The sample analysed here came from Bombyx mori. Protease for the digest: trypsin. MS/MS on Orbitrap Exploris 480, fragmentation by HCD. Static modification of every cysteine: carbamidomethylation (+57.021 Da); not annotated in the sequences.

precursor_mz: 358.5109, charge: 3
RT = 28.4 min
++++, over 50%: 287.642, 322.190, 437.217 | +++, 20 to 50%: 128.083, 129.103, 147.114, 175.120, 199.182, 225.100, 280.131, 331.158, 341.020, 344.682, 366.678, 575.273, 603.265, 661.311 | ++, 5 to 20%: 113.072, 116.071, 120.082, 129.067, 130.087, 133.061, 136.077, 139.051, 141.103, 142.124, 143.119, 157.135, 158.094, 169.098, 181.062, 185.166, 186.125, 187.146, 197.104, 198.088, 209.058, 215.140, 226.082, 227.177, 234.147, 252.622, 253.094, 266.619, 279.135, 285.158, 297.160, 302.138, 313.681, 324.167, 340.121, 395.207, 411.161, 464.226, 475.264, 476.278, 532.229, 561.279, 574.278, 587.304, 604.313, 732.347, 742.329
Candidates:
- QNVASHDFR: high
Monoisotopic mass: 1072.5050 Da
Mass error: +5.5 ppm
Matched intensity: 46%
Backbone bonds with an ion: 6 of 8
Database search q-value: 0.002
Order not shown by the fragments: Q1-V3
Fragment assignments: 322.190 = y2, 287.642 = y4++, 437.217 = y3, 175.120 = y1, 331.158 = y5++, 225.100 = b2-H2O, 366.678 = y6++, 661.311 = y5, 732.347 = y6, 574.278 = y4, 324.167 = b3-H2O, 226.082 = b2-NH3, 464.226 = y8-H2O++, 285.158 = internal NVA, 253.094 = internal HD, 120.082 = Imm-F, 395.207 = b4-H2O, 158.094 = y1-NH3